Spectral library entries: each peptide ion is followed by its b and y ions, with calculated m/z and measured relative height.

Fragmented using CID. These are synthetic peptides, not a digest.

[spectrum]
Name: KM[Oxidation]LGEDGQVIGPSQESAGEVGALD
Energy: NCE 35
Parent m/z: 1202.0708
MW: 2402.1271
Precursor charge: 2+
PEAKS
375.187:1% <y(4)+> | 389.222:1% <b(3)+> | 446.243:1% <b(4)+> | 474.256:4% <y(5)+> | 575.286:2% <b(5)+> | 603.298:1% <y(6)+> | 621.313:1% <b(12)++> | 660.320:3% <y(7)+> | 690.313:8% <b(6)+> | 731.357:2% <y(8)+>
747.334:1% <b(7)+> | 793.380:1% <b(15)++> | 818.389:5% <y(9)+> | 836.896:1% <b(16)++> | 875.393:9% <b(8)+> | 900.925:1% <b(18)++> | 947.432:4% <y(10)+> | 965.447:5% <b(19)++> | 974.461:27% <b(9)+> | 1014.981:20% <b(20)++>
1043.491:6% <b(21)++> | 1075.490:2% <y(11)+> | 1079.010:17% <b(22)++> | 1087.545:100% <b(10)+> | 1135.552:26% <b(23)++> | 1144.567:23% <b(11)+> | 1162.522:2% <y(12)+> | 1241.620:2% <b(12)+> | 1259.575:17% <y(13)+> | 1316.596:81% <y(14)+>
1328.651:4% <b(13)+> | 1429.681:21% <y(15)+> | 1456.710:4% <b(14)+> | 1528.749:7% <y(16)+> | 1585.753:7% <b(15)+> | 1656.807:1% <y(17)+> | 1672.785:2% <b(16)+> | 1713.829:6% <y(18)+> | 1743.822:6% <b(17)+> | 1800.843:2% <b(18)+>
1828.856:1% <y(19)+> | 1929.886:5% <b(19)+> | 1957.899:1% <y(20)+>

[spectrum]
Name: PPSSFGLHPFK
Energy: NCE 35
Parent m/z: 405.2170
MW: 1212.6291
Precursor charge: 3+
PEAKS
147.113:4% <y(1)+> | 195.113:1% <b(2)+> | 196.121:1% <y(3)++> | 264.650:13% <y(4)++> | 282.145:1% <b(3)+> | 294.181:3% <y(2)+> | 321.192:1% <y(5)++> | 349.703:4% <y(6)++> | 369.177:3% <b(4)+> | 391.234:48% <y(3)+>
412.208:6% <b(8)++> | 423.237:2% <y(7)++> | 460.735:2% <b(9)++> | 466.753:2% <y(8)++> | 510.269:19% <y(9)++> | 516.245:2% <b(5)+> | 528.293:8% <y(4)+> | 534.269:15% <b(10)++> | 558.795:100% <y(10)++> | 573.267:8% <b(6)+>
641.377:1% <y(5)+> | 686.351:20% <b(7)+> | 698.398:6% <y(6)+> | 823.410:4% <b(8)+> | 845.467:2% <y(7)+> | 920.462:1% <b(9)+> | 932.499:3% <y(8)+> | 1019.531:1% <y(9)+>

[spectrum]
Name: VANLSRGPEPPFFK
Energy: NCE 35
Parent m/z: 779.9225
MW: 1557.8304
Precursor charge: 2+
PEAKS
285.156:2% <b(3)+> | 294.181:4% <y(2)+> | 398.227:1% <b(8)++> | 398.240:1% <b(4)+> | 431.229:1% <y(7)++> | 441.250:2% <y(3)+> | 485.272:1% <b(5)+> | 511.275:1% <b(10)++> | 537.790:1% <y(9)++> | 538.302:5% <y(4)+>
559.801:3% <b(11)++> | 581.306:1% <y(10)++> | 633.336:7% <b(12)++> | 635.355:73% <y(5)+> | 641.373:7% <b(6)+> | 694.870:4% <y(12)++> | 698.394:3% <b(7)+> | 706.870:8% <b(13)++> | 730.388:4% <y(13)++> | 764.398:1% <y(6)+>
795.447:2% <b(8)+> | 861.451:2% <y(7)+> | 918.472:6% <y(8)+> | 924.490:100% <b(9)+> | 1021.543:5% <b(10)+> | 1074.573:2% <y(9)+> | 1118.595:1% <b(11)+> | 1161.605:5% <y(10)+> | 1265.664:10% <b(12)+> | 1274.689:1% <y(11)+>
1388.732:1% <y(12)+> | 1412.732:5% <b(13)+> | 1459.769:1% <y(13)+>

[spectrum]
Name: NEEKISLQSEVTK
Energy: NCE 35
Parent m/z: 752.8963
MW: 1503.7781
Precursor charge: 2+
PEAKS
244.093:7% <b(2)+> | 248.160:3% <y(2)+> | 346.185:1% <y(6)++> | 347.229:17% <y(3)+> | 351.177:1% <b(6)++> | 373.135:18% <b(3)+> | 402.727:1% <y(7)++> | 446.243:1% <y(8)++> | 471.748:1% <b(8)++> | 476.271:4% <y(4)+>
501.230:11% <b(4)+> | 515.264:1% <b(9)++> | 563.304:15% <y(5)+> | 566.832:10% <y(10)++> | 614.314:32% <b(5)+> | 629.320:3% <b(11)++> | 631.354:35% <y(11)++> | 679.844:7% <b(12)++> | 691.362:20% <y(6)+> | 701.346:9% <b(6)+>
804.446:19% <y(7)+> | 814.430:4% <b(7)+> | 891.478:100% <y(8)+> | 942.489:6% <b(8)+> | 1004.562:69% <y(9)+> | 1029.521:2% <b(9)+> | 1132.657:21% <y(10)+> | 1158.564:16% <b(10)+> | 1257.632:10% <b(11)+> | 1261.700:9% <y(11)+>
1358.680:8% <b(12)+>

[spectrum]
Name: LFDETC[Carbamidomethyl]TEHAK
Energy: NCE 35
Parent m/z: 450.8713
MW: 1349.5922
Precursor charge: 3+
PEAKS
147.113:1% <y(1)+> | 178.108:1% <y(3)++> | 218.150:1% <y(2)+> | 242.629:1% <y(4)++> | 261.160:22% <b(2)+> | 293.153:1% <y(5)++> | 355.209:2% <y(3)+> | 373.169:2% <y(6)++> | 376.187:3% <b(3)+> | 423.692:12% <y(7)++>
484.251:2% <y(4)+> | 488.214:9% <y(8)++> | 505.229:1% <b(4)+> | 545.727:2% <y(9)++> | 567.232:1% <b(9)++> | 585.299:5% <y(5)+> | 602.751:1% <b(10)++> | 606.277:1% <b(5)+> | 619.261:100% <y(10)++> | 745.330:3% <y(6)+>
766.308:1% <b(6)+> | 846.377:3% <y(7)+> | 867.355:1% <b(7)+> | 975.420:1% <y(8)+> | 996.398:1% <b(8)+> | 1090.447:1% <y(9)+> | 1133.457:1% <b(9)+>

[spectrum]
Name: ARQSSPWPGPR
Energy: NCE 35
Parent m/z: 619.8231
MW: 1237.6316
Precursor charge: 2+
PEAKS
175.119:2% <y(1)+> | 228.146:11% <b(2)+> | 272.172:14% <y(2)+> | 314.164:1% <b(6)++> | 329.193:8% <y(3)+> | 355.193:2% <y(6)++> | 356.204:6% <b(3)+> | 407.204:2% <b(7)++> | 426.246:63% <y(4)+> | 442.225:4% <y(8)++>
443.236:7% <b(4)+> | 455.730:4% <b(8)++> | 484.241:2% <b(9)++> | 506.254:4% <y(9)++> | 530.268:16% <b(5)+> | 532.767:3% <b(10)++> | 584.305:10% <y(10)++> | 612.325:9% <y(5)+> | 627.321:2% <b(6)+> | 709.378:65% <y(6)+>
796.410:31% <y(7)+> | 813.400:100% <b(7)+> | 883.442:33% <y(8)+> | 910.453:1% <b(8)+> | 967.474:37% <b(9)+> | 1011.501:61% <y(9)+> | 1064.527:9% <b(10)+>

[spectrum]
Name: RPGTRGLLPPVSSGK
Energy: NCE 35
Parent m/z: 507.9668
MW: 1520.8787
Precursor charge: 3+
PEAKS
147.113:2% <y(1)+> | 156.095:1% <b(3)++> | 189.603:1% <y(4)++> | 204.134:11% <y(2)+> | 239.137:1% <y(5)++> | 254.161:2% <b(2)+> | 284.669:7% <b(5)++> | 291.166:15% <y(3)+> | 311.183:2% <b(3)+> | 313.180:4% <b(6)++>
336.190:11% <y(7)++> | 369.722:4% <b(7)++> | 378.198:20% <y(4)+> | 392.732:1% <y(8)++> | 412.230:15% <b(4)+> | 426.264:30% <b(8)++> | 449.274:8% <y(9)++> | 474.791:10% <b(9)++> | 477.267:4% <y(5)+> | 523.317:5% <b(10)++>
555.835:2% <y(11)++> | 568.331:3% <b(5)+> | 572.851:37% <b(11)++> | 574.320:10% <y(6)+> | 616.367:29% <b(12)++> | 625.353:5% <b(6)+> | 634.870:2% <y(13)++> | 659.883:42% <b(13)++> | 671.372:36% <y(7)+> | 683.396:60% <y(14)++>
688.394:100% <b(14)++> | 738.437:1% <b(7)+> | 784.456:3% <y(8)+> | 851.521:2% <b(8)+> | 897.540:1% <y(9)+> | 948.574:1% <b(9)+> | 954.562:4% <y(10)+> | 1045.626:1% <b(10)+> | 1110.663:1% <y(11)+> | 1144.695:1% <b(11)+>
1231.727:1% <b(12)+> | 1365.785:1% <y(14)+>

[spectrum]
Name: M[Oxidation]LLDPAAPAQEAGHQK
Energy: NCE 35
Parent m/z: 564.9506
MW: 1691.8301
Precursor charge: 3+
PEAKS
235.130:1% <y(4)++> | 261.127:18% <b(2)+> | 270.648:1% <y(5)++> | 275.171:2% <y(2)+> | 335.169:1% <y(6)++> | 374.211:25% <b(3)+> | 412.230:1% <y(3)+> | 434.717:1% <y(8)++> | 469.252:3% <y(4)+> | 483.244:14% <y(9)++>
489.238:15% <b(4)+> | 518.762:5% <y(10)++> | 540.289:2% <y(5)+> | 554.281:5% <y(11)++> | 586.291:1% <b(5)+> | 602.807:88% <y(12)++> | 657.328:2% <b(6)+> | 660.321:84% <y(13)++> | 669.331:2% <y(6)+> | 709.840:4% <b(14)++>
716.863:100% <y(14)++> | 728.365:9% <b(7)+> | 773.405:9% <y(15)++> | 773.870:9% <b(15)++> | 797.390:2% <y(7)+> | 825.417:1% <b(8)+> | 868.427:2% <y(8)+> | 896.455:1% <b(9)+> | 965.480:10% <y(9)+> | 1024.513:1% <b(10)+>
1036.517:1% <y(10)+> | 1153.556:1% <b(11)+> | 1204.607:1% <y(12)+> | 1281.614:1% <b(13)+>

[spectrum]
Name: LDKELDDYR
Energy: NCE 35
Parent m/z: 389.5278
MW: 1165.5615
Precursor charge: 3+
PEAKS
169.595:1% <y(2)++> | 175.119:1% <y(1)+> | 179.110:1% <b(3)++> | 227.108:2% <y(3)++> | 229.118:6% <b(2)+> | 243.632:1% <b(4)++> | 284.622:3% <y(4)++> | 300.174:3% <b(5)++> | 338.182:24% <y(2)+> | 341.164:1% <y(5)++>
357.687:13% <b(6)++> | 405.685:1% <y(6)++> | 415.201:9% <b(7)++> | 453.209:14% <y(3)+> | 469.733:36% <y(7)++> | 486.256:4% <b(4)+> | 496.732:1% <b(8)++> | 527.246:100% <y(8)++> | 568.236:9% <y(4)+> | 599.340:2% <b(5)+>
681.320:1% <y(5)+> | 714.367:1% <b(6)+> | 810.363:2% <y(6)+> | 829.394:1% <b(7)+> | 992.457:1% <b(8)+>

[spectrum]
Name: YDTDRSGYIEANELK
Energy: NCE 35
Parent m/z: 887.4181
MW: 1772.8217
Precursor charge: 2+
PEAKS
260.197:2% <y(2)+> | 279.098:1% <b(2)+> | 380.145:1% <b(3)+> | 389.239:2% <y(3)+> | 398.167:2% <b(7)++> | 479.699:1% <b(8)++> | 490.258:1% <y(8)++> | 495.172:1% <b(4)+> | 503.282:4% <y(4)+> | 562.285:1% <y(10)++>
574.320:16% <y(5)+> | 600.762:1% <b(10)++> | 636.281:2% <b(11)++> | 640.336:32% <y(11)++> | 651.273:5% <b(5)+> | 693.302:5% <b(12)++> | 697.849:2% <y(12)++> | 703.362:11% <y(6)+> | 738.305:3% <b(6)+> | 748.373:100% <y(13)++>
757.823:17% <b(13)++> | 795.327:4% <b(7)+> | 805.886:3% <y(14)++> | 814.365:3% <b(14)++> | 816.446:6% <y(7)+> | 958.390:11% <b(8)+> | 979.509:2% <y(8)+> | 1036.531:4% <y(9)+> | 1071.474:22% <b(9)+> | 1123.563:7% <y(10)+>
1200.517:33% <b(10)+> | 1271.554:15% <b(11)+> | 1279.664:2% <y(11)+> | 1385.597:9% <b(12)+> | 1394.691:1% <y(12)+> | 1495.739:1% <y(13)+> | 1514.639:29% <b(13)+> | 1610.766:1% <y(14)+> | 1627.724:15% <b(14)+>

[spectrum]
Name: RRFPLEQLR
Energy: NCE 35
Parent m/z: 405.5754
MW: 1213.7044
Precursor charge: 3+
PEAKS
144.605:1% <y(2)++> | 157.108:16% <b(2)++> | 175.119:28% <y(1)+> | 230.643:8% <b(3)++> | 273.156:1% <y(4)++> | 279.169:3% <b(4)++> | 288.203:10% <y(2)+> | 313.210:13% <b(2)+> | 335.711:17% <b(5)++> | 378.224:11% <y(6)++>
400.232:100% <b(6)++> | 416.262:35% <y(3)+> | 451.758:5% <y(7)++> | 460.278:1% <b(3)+> | 464.262:56% <b(7)++> | 520.804:34% <b(8)++> | 529.809:35% <y(8)++> | 545.304:63% <y(4)+> | 557.331:1% <b(4)+> | 658.388:10% <y(5)+>
670.415:1% <b(5)+> | 755.441:16% <y(6)+> | 799.457:1% <b(6)+> | 902.509:4% <y(7)+> | 927.516:1% <b(7)+> | 1040.600:1% <b(8)+> | 1058.611:1% <y(8)+>